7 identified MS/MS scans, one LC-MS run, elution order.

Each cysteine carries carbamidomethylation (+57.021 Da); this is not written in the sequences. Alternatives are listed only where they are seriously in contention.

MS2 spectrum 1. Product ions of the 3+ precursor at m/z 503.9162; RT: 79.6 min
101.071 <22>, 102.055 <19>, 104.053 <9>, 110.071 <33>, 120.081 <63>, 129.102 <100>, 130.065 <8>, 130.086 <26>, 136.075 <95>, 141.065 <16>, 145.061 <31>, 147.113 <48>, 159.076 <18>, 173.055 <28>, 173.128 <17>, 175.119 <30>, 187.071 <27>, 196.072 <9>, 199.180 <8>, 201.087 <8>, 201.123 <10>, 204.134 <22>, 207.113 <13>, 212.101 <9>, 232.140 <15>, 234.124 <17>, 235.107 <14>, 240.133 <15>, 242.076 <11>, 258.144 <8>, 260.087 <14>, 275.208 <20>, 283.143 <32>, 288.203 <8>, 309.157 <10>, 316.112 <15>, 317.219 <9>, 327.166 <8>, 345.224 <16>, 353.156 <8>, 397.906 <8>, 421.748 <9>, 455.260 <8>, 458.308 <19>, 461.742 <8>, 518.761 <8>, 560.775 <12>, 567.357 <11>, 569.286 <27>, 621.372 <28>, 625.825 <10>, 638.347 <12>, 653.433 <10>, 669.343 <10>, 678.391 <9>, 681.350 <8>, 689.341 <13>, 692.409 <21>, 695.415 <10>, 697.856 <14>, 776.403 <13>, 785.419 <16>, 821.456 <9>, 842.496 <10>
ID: N(deam)GSLTNHFSFEKK
Match confidence: very high, 99%
Modifications: deamidation on N1
Protein's organism: Homo sapiens
Assignments:
101.071 <22> (unknown), 102.055 <19> (imm(E)), 104.053 <9> (unknown), 110.071 <33> (imm(H)), 120.081 <63> (imm(F)), 129.102 <100> (y1-H2O), 130.065 <8> (unknown), 130.086 <26> (y1-NH3), 136.075 <95> (unknown), 141.065 <16> (unknown), 145.061 <31> (a2), 147.113 <48> (y1), 159.076 <18> (unknown), 173.055 <28> (b2), 173.128 <17> (unknown), 175.119 <30> (unknown), 187.071 <27> (unknown), 196.072 <9> (unknown), 199.180 <8> (unknown), 201.087 <8> (unknown), 201.123 <10> (unknown), 204.134 <22> (unknown), 207.113 <13> (unknown), 212.101 <9> (unknown), 232.140 <15> (unknown), 234.124 <17> (unknown), 235.107 <14> (unknown), 240.133 <15> (GSL-H2O internal), 242.076 <11> (b3-H2O), 258.144 <8> (GSL internal), 260.087 <14> (b3), 275.208 <20> (y2), 283.143 <32> (unknown), 288.203 <8> (unknown), 309.157 <10> (unknown), 316.112 <15> (unknown), 317.219 <9> (unknown), 327.166 <8> (unknown), 345.224 <16> (unknown), 353.156 <8> (TNH internal), 397.906 <8> (unknown), 421.748 <9> (unknown), 455.260 <8> (unknown), 458.308 <19> (unknown), 461.742 <8> (y7²⁺), 518.761 <8> (y8²⁺), 560.775 <12> (y9-NH3²⁺), 567.357 <11> (unknown), 569.286 <27> (y9²⁺), 621.372 <28> (unknown), 625.825 <10> (y10²⁺), 638.347 <12> (y5), 653.433 <10> (unknown), 669.343 <10> (y11²⁺), 678.391 <9> (unknown), 681.350 <8> (unknown), 689.341 <13> (y12-NH3²⁺), 692.409 <21> (unknown), 695.415 <10> (unknown), 697.856 <14> (y12²⁺), 776.403 <13> (unknown), 785.419 <16> (y6), 821.456 <9> (unknown), 842.496 <10> (unknown)

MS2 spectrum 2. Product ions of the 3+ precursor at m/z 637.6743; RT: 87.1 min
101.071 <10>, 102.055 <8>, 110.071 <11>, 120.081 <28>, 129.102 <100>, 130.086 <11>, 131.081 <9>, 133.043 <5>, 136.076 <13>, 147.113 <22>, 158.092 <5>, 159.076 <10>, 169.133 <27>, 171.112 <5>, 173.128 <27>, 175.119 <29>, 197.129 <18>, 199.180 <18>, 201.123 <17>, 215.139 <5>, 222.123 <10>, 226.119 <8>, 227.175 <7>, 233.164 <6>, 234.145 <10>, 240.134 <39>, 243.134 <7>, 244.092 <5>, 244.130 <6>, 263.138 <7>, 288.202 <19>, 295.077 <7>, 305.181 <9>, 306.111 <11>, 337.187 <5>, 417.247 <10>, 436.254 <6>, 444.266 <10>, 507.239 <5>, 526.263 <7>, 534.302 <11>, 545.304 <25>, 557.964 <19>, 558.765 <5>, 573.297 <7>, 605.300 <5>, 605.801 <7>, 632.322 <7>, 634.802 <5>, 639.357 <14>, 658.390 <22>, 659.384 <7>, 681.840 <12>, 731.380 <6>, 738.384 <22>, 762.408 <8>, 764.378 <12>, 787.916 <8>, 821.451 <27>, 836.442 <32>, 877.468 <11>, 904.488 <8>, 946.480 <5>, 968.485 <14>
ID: (pyro)-QKPVLEEQVIKESDASK
Match confidence: very high, 99%
Modifications: cyclisation to pyroglutamate on the N-terminus
Protein's organism: Homo sapiens
Assignments:
101.071 <10> (imm(Q)), 102.055 <8> (imm(E)), 110.071 <11> (unknown), 120.081 <28> (unknown), 129.102 <100> (y1-H2O), 130.086 <11> (y1-NH3), 131.081 <9> (unknown), 133.043 <5> (unknown), 136.076 <13> (unknown), 147.113 <22> (y1), 158.092 <5> (unknown), 159.076 <10> (unknown), 169.133 <27> (unknown), 171.112 <5> (unknown), 173.128 <27> (unknown), 175.119 <29> (unknown), 197.129 <18> (unknown), 199.180 <18> (unknown), 201.123 <17> (unknown), 215.139 <5> (unknown), 222.123 <10> (b2-H2O), 226.119 <8> (unknown), 227.175 <7> (unknown), 233.164 <6> (unknown), 234.145 <10> (y2), 240.134 <39> (b2), 243.134 <7> (unknown), 244.092 <5> (unknown), 244.130 <6> (unknown), 263.138 <7> (unknown), 288.202 <19> (unknown), 295.077 <7> (unknown), 305.181 <9> (y3), 306.111 <11> (unknown), 337.187 <5> (b3), 417.247 <10> (unknown), 436.254 <6> (b4), 444.266 <10> (unknown), 507.239 <5> (y5), 526.263 <7> (unknown), 534.302 <11> (unknown), 545.304 <25> (unknown), 557.964 <19> (y15³⁺), 558.765 <5> (unknown), 573.297 <7> (unknown), 605.300 <5> (unknown), 605.801 <7> (unknown), 632.322 <7> (unknown), 634.802 <5> (unknown), 639.357 <14> (unknown), 658.390 <22> (unknown), 659.384 <7> (unknown), 681.840 <12> (y12²⁺), 731.380 <6> (unknown), 738.384 <22> (y13²⁺), 762.408 <8> (unknown), 764.378 <12> (y7), 787.916 <8> (y14²⁺), 821.451 <27> (unknown), 836.442 <32> (y15²⁺), 877.468 <11> (y8), 904.488 <8> (unknown), 946.480 <5> (unknown), 968.485 <14> (unknown)

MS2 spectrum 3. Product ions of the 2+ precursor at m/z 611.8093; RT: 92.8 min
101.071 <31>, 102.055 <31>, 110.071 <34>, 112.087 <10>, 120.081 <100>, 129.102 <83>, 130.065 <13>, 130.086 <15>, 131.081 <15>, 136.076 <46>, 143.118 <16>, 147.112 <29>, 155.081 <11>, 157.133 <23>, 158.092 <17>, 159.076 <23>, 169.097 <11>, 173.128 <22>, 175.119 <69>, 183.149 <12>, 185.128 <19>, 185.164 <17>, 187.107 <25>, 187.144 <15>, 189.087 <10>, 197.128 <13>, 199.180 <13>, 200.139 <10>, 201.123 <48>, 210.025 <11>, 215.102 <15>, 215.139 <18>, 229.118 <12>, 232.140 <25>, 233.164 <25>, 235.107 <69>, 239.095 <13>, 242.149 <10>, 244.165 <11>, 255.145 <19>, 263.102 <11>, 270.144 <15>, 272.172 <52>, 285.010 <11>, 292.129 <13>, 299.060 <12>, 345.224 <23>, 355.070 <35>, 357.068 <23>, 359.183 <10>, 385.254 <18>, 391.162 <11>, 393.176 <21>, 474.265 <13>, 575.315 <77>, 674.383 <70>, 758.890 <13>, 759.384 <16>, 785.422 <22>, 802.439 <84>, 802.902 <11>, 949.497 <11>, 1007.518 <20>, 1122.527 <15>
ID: TGN(deam)FQVTELGR
Match confidence: very high, 98%
Modifications: deamidation on N3
Protein's organism: Homo sapiens
Assignments:
101.071 <31> (imm(Q)), 102.055 <31> (imm(E)), 110.071 <34> (unknown), 112.087 <10> (imm(R-NH3)), 120.081 <100> (imm(F)), 129.102 <83> (unknown), 130.065 <13> (unknown), 130.086 <15> (unknown), 131.081 <15> (a2), 136.076 <46> (unknown), 143.118 <16> (unknown), 147.112 <29> (unknown), 155.081 <11> (unknown), 157.133 <23> (unknown), 158.092 <17> (y1-NH3), 159.076 <23> (b2), 169.097 <11> (unknown), 173.128 <22> (unknown), 175.119 <69> (y1), 183.149 <12> (unknown), 185.128 <19> (unknown), 185.164 <17> (unknown), 187.107 <25> (unknown), 187.144 <15> (unknown), 189.087 <10> (unknown), 197.128 <13> (unknown), 199.180 <13> (unknown), 200.139 <10> (unknown), 201.123 <48> (unknown), 210.025 <11> (unknown), 215.102 <15> (unknown), 215.139 <18> (unknown), 229.118 <12> (unknown), 232.140 <25> (y2), 233.164 <25> (unknown), 235.107 <69> (unknown), 239.095 <13> (unknown), 242.149 <10> (unknown), 244.165 <11> (unknown), 255.145 <19> (unknown), 263.102 <11> (unknown), 270.144 <15> (unknown), 272.172 <52> (unknown), 285.010 <11> (unknown), 292.129 <13> (unknown), 299.060 <12> (unknown), 345.224 <23> (y3), 355.070 <35> (unknown), 357.068 <23> (unknown), 359.183 <10> (unknown), 385.254 <18> (unknown), 391.162 <11> (N(deam)FQ internal), 393.176 <21> (unknown), 474.265 <13> (y4), 575.315 <77> (y5), 674.383 <70> (y6), 758.890 <13> (unknown), 759.384 <16> (unknown), 785.422 <22> (y7-NH3), 802.439 <84> (y7), 802.902 <11> (unknown), 949.497 <11> (unknown), 1007.518 <20> (unknown), 1122.527 <15> (unknown)

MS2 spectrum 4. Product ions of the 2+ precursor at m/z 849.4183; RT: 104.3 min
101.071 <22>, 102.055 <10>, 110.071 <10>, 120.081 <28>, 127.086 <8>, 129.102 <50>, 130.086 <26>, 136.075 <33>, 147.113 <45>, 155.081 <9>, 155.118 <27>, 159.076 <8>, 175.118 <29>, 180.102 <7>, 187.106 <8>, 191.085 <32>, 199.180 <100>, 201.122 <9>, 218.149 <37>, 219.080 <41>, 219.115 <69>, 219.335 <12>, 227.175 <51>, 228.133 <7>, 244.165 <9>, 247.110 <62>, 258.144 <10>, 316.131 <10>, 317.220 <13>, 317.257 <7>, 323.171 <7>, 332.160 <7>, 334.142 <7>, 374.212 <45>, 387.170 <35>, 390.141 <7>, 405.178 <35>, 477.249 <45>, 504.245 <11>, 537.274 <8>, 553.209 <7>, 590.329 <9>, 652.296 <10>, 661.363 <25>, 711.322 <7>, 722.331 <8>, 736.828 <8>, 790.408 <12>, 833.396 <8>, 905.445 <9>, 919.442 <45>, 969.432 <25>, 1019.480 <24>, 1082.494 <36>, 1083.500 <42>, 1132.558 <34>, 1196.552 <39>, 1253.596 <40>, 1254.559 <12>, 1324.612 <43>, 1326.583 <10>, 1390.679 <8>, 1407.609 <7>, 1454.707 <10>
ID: LIM(ox)AGNYEEALCVAK
Match confidence: very high, 99%
Modifications: oxidation on M3
Protein's organism: Homo sapiens
Assignments:
101.071 <22> (unknown), 102.055 <10> (imm(E)), 110.071 <10> (unknown), 120.081 <28> (unknown), 127.086 <8> (unknown), 129.102 <50> (y1-H2O), 130.086 <26> (y1-NH3), 136.075 <33> (imm(Y)), 147.113 <45> (y1), 155.081 <9> (unknown), 155.118 <27> (unknown), 159.076 <8> (unknown), 175.118 <29> (unknown), 180.102 <7> (unknown), 187.106 <8> (unknown), 191.085 <32> (M(ox)A-CO internal), 199.180 <100> (a2), 201.122 <9> (y2-NH3), 218.149 <37> (y2), 219.080 <41> (M(ox)A internal), 219.115 <69> (unknown), 219.335 <12> (unknown), 227.175 <51> (b2), 228.133 <7> (unknown), 244.165 <9> (unknown), 247.110 <62> (unknown), 258.144 <10> (unknown), 316.131 <10> (unknown), 317.220 <13> (y3), 317.257 <7> (unknown), 323.171 <7> (unknown), 332.160 <7> (IM(ox)A internal), 334.142 <7> (unknown), 374.212 <45> (b3), 387.170 <35> (unknown), 390.141 <7> (M(ox)AGN internal), 405.178 <35> (unknown), 477.249 <45> (y4), 504.245 <11> (unknown), 537.274 <8> (unknown), 553.209 <7> (unknown), 590.329 <9> (y5), 652.296 <10> (unknown), 661.363 <25> (y6), 711.322 <7> (unknown), 722.331 <8> (unknown), 736.828 <8> (unknown), 790.408 <12> (y7), 833.396 <8> (unknown), 905.445 <9> (unknown), 919.442 <45> (y8), 969.432 <25> (unknown), 1019.480 <24> (unknown), 1082.494 <36> (unknown), 1083.500 <42> (unknown), 1132.558 <34> (unknown), 1196.552 <39> (y10), 1253.596 <40> (y11), 1254.559 <12> (unknown), 1324.612 <43> (y12), 1326.583 <10> (unknown), 1390.679 <8> (unknown), 1407.609 <7> (unknown), 1454.707 <10> (unknown)

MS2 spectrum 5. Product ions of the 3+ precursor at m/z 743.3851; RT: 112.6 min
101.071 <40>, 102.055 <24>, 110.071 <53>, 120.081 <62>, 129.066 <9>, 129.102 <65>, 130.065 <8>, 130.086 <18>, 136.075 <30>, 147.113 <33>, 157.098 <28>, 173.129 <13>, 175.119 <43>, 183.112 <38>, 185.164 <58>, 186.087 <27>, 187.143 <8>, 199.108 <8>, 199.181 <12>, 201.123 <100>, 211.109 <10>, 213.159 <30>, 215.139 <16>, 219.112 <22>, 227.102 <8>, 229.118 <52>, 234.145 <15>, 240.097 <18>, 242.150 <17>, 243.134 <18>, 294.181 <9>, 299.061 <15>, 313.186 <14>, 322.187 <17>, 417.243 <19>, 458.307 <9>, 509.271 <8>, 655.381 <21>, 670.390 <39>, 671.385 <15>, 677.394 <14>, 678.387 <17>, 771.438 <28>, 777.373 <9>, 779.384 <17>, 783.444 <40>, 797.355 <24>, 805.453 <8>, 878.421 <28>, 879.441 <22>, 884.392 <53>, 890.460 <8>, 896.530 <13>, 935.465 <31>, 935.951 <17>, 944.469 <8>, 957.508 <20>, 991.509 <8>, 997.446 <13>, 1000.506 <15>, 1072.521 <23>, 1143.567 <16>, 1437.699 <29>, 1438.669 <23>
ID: EVIQALHPETLISCQSQFK
Match confidence: high, 90%
Modifications: only the fixed ones
Protein's organism: Homo sapiens
Assignments:
101.071 <40> (imm(Q)), 102.055 <24> (a1), 110.071 <53> (imm(H)), 120.081 <62> (imm(F)), 129.066 <9> (unknown), 129.102 <65> (y1-H2O), 130.065 <8> (unknown), 130.086 <18> (y1-NH3), 136.075 <30> (unknown), 147.113 <33> (y1), 157.098 <28> (unknown), 173.129 <13> (unknown), 175.119 <43> (unknown), 183.112 <38> (unknown), 185.164 <58> (unknown), 186.087 <27> (unknown), 187.143 <8> (unknown), 199.108 <8> (unknown), 199.181 <12> (unknown), 201.123 <100> (a2), 211.109 <10> (b2-H2O), 213.159 <30> (unknown), 215.139 <16> (unknown), 219.112 <22> (unknown), 227.102 <8> (unknown), 229.118 <52> (b2), 234.145 <15> (unknown), 240.097 <18> (unknown), 242.150 <17> (unknown), 243.134 <18> (unknown), 294.181 <9> (y2), 299.061 <15> (unknown), 313.186 <14> (IQA internal), 322.187 <17> (ALH internal), 417.243 <19> (unknown), 458.307 <9> (unknown), 509.271 <8> (y4), 655.381 <21> (unknown), 670.390 <39> (unknown), 671.385 <15> (unknown), 677.394 <14> (unknown), 678.387 <17> (unknown), 771.438 <28> (unknown), 777.373 <9> (unknown), 779.384 <17> (unknown), 783.444 <40> (unknown), 797.355 <24> (y6), 805.453 <8> (unknown), 878.421 <28> (unknown), 879.441 <22> (unknown), 884.392 <53> (y7), 890.460 <8> (unknown), 896.530 <13> (unknown), 935.465 <31> (y16-NH3²⁺), 935.951 <17> (unknown), 944.469 <8> (unknown), 957.508 <20> (unknown), 991.509 <8> (y17-H2O²⁺), 997.446 <13> (unknown), 1000.506 <15> (y17²⁺), 1072.521 <23> (unknown), 1143.567 <16> (unknown), 1437.699 <29> (y12), 1438.669 <23> (unknown)

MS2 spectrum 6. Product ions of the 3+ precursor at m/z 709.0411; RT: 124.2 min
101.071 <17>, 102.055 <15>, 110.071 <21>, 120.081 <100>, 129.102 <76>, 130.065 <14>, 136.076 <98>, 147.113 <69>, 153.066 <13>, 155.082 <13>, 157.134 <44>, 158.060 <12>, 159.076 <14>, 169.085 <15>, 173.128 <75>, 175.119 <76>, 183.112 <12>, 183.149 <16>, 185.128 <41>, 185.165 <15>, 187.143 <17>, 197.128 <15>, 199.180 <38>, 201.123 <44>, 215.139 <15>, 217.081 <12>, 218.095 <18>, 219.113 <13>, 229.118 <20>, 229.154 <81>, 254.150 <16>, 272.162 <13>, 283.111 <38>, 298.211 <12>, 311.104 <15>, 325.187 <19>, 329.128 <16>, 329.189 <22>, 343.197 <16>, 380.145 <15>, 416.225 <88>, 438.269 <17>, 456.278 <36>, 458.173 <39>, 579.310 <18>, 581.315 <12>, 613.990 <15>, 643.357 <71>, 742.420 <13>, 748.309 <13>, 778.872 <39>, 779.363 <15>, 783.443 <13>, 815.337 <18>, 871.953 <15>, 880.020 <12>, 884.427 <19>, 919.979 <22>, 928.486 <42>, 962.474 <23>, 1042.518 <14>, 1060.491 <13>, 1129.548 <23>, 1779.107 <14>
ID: ALSALLPCAVSGNEVNISPGR
Match confidence: very high, 98%
Modifications: only the fixed ones
Protein's organism: Homo sapiens
Assignments:
101.071 <17> (unknown), 102.055 <15> (imm(E)), 110.071 <21> (unknown), 120.081 <100> (unknown), 129.102 <76> (unknown), 130.065 <14> (unknown), 136.076 <98> (unknown), 147.113 <69> (unknown), 153.066 <13> (unknown), 155.082 <13> (unknown), 157.134 <44> (a2), 158.060 <12> (unknown), 159.076 <14> (unknown), 169.085 <15> (unknown), 173.128 <75> (unknown), 175.119 <76> (y1), 183.112 <12> (unknown), 183.149 <16> (unknown), 185.128 <41> (b2), 185.165 <15> (unknown), 187.143 <17> (unknown), 197.128 <15> (unknown), 199.180 <38> (unknown), 201.123 <44> (unknown), 215.139 <15> (unknown), 217.081 <12> (unknown), 218.095 <18> (unknown), 219.113 <13> (unknown), 229.118 <20> (unknown), 229.154 <81> (unknown), 254.150 <16> (b3-H2O), 272.162 <13> (b3), 283.111 <38> (unknown), 298.211 <12> (ALL internal), 311.104 <15> (unknown), 325.187 <19> (b4-H2O), 329.128 <16> (PCA internal), 329.189 <22> (y3), 343.197 <16> (b4), 380.145 <15> (unknown), 416.225 <88> (y4), 438.269 <17> (b5-H2O), 456.278 <36> (b5), 458.173 <39> (unknown), 579.310 <18> (unknown), 581.315 <12> (unknown), 613.990 <15> (unknown), 643.357 <71> (y6), 742.420 <13> (y7), 748.309 <13> (unknown), 778.872 <39> (y15²⁺), 779.363 <15> (unknown), 783.443 <13> (unknown), 815.337 <18> (unknown), 871.953 <15> (unknown), 880.020 <12> (unknown), 884.427 <19> (unknown), 919.979 <22> (unknown), 928.486 <42> (unknown), 962.474 <23> (y19-NH3²⁺), 1042.518 <14> (y10), 1060.491 <13> (unknown), 1129.548 <23> (y11), 1779.107 <14> (unknown)

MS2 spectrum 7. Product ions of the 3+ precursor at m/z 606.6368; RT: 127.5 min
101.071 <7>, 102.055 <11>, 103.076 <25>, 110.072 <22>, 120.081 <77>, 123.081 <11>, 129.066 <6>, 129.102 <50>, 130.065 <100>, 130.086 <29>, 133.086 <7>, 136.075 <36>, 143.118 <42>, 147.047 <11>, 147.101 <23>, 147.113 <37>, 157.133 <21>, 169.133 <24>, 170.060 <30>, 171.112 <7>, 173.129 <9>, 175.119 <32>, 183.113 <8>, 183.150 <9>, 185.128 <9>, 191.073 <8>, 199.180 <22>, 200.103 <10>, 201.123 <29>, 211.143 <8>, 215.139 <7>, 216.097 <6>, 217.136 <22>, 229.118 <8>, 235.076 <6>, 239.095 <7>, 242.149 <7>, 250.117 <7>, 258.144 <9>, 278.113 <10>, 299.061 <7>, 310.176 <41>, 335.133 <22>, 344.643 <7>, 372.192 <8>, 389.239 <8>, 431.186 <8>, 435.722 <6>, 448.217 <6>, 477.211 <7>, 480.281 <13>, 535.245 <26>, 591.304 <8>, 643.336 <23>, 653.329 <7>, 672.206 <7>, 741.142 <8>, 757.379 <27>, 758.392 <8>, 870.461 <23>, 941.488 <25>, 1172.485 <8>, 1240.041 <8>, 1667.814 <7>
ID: LMNDMTAVALNYGIYK via the M+1 peak
Match confidence: high, 85%
Modifications: none
Protein's organism: Homo sapiens
Assignments:
101.071 <7> (unknown), 102.055 <11> (unknown), 103.076 <25> (unknown), 110.072 <22> (unknown), 120.081 <77> (unknown), 123.081 <11> (unknown), 129.066 <6> (unknown), 129.102 <50> (y1-H2O), 130.065 <100> (unknown), 130.086 <29> (y1-NH3), 133.086 <7> (unknown), 136.075 <36> (imm(Y)), 143.118 <42> (unknown), 147.047 <11> (unknown), 147.101 <23> (unknown), 147.113 <37> (y1), 157.133 <21> (unknown), 169.133 <24> (unknown), 170.060 <30> (unknown), 171.112 <7> (unknown), 173.129 <9> (unknown), 175.119 <32> (unknown), 183.113 <8> (unknown), 183.150 <9> (unknown), 185.128 <9> (unknown), 191.073 <8> (unknown), 199.180 <22> (unknown), 200.103 <10> (unknown), 201.123 <29> (unknown), 211.143 <8> (unknown), 215.139 <7> (unknown), 216.097 <6> (unknown), 217.136 <22> (a2), 229.118 <8> (unknown), 235.076 <6> (unknown), 239.095 <7> (unknown), 242.149 <7> (AVA internal), 250.117 <7> (unknown), 258.144 <9> (unknown), 278.113 <10> (unknown), 299.061 <7> (unknown), 310.176 <41> (y2), 335.133 <22> (NYG internal), 344.643 <7> (unknown), 372.192 <8> (unknown), 389.239 <8> (unknown), 431.186 <8> (unknown), 435.722 <6> (unknown), 448.217 <6> (LNYG internal), 477.211 <7> (unknown), 480.281 <13> (y4), 535.245 <26> (unknown), 591.304 <8> (unknown), 643.336 <23> (y5), 653.329 <7> (unknown), 672.206 <7> (unknown), 741.142 <8> (unknown), 757.379 <27> (y6), 758.392 <8> (unknown), 870.461 <23> (y7), 941.488 <25> (y8), 1172.485 <8> (unknown), 1240.041 <8> (unknown), 1667.814 <7> (unknown)

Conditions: Sample organism: Homo sapiens. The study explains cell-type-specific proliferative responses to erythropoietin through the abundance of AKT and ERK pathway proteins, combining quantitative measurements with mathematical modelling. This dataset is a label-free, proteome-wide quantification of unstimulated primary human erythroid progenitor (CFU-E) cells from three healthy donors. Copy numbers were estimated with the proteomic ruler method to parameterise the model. Sample conditions: strain: primary erythroid progenitor (CFU-E) cells; material: whole cell lysate; clinical group: healthy donor; treatment: unstimulated, growth factor deprived; method: label-free LC-MS/MS, Q Exactive. Proteins were digested with trypsin. MS/MS fragmentation: HCD.